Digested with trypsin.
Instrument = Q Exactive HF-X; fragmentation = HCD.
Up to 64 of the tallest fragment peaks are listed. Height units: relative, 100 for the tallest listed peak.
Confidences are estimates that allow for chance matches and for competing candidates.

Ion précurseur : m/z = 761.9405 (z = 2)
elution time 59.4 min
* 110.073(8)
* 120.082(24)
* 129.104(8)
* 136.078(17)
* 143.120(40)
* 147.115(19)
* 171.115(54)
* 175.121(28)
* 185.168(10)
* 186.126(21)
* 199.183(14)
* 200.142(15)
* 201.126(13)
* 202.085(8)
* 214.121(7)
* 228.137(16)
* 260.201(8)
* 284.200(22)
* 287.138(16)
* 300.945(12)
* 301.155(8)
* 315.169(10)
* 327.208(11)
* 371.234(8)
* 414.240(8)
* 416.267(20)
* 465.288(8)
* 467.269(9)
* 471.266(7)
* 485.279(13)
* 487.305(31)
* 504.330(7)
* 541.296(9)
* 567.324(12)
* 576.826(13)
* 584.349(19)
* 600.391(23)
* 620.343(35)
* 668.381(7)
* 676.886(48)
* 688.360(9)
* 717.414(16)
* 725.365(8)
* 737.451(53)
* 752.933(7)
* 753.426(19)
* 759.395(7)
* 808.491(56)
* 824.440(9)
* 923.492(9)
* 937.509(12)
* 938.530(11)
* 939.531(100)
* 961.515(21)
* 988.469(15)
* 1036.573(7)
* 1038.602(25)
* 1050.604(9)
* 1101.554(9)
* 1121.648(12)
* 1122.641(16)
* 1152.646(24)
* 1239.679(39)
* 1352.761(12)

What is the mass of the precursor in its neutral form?
Neutral mass = 2 × (m/z − 1.00728) = 1521.866 Da.

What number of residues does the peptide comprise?
15 residues.

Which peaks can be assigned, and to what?
175.12 y1; 416.27 y4; 487.31 y5; 600.39 y6; 737.45 y7; 808.49 y8; 939.53 y9; 1038.60 y10; 1152.65 y11; 576.83 y11²⁺; 1239.68 y12; 620.34 y12²⁺; 1352.76 y13; 676.89 y13²⁺; 171.12 b2; 284.20 b3; 371.23 b4; 485.28 b5; 584.35 b6; 923.49 b9; 1036.57 b10; 717.41 y14-H2O²⁺; 467.27 b5-H2O; 567.32 b6-NH3; 143.12 a2; 752.93 p-H2O²⁺; 753.43 p-NH3²⁺; 186.13 NV-CO internal; 201.13 LS internal; 202.09 SN internal; 214.12 NV internal; 301.16 SNV internal; 315.17 LSN internal; 414.24 VLSN internal; 110.07 immonium H

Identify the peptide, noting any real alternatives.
{"AVLSNVMAHLAGALR": "99%"}

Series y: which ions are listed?
y1, y4, y5, y6, y7, y8, y9, y10, y11, y12 and y13.

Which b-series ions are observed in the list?
b2, b3, b4, b5, b6, b9 and b10.

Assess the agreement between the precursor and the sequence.
Taking 761.9298 as the calculated m/z, the error equals +14.1 ppm.

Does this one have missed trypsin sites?
No, none.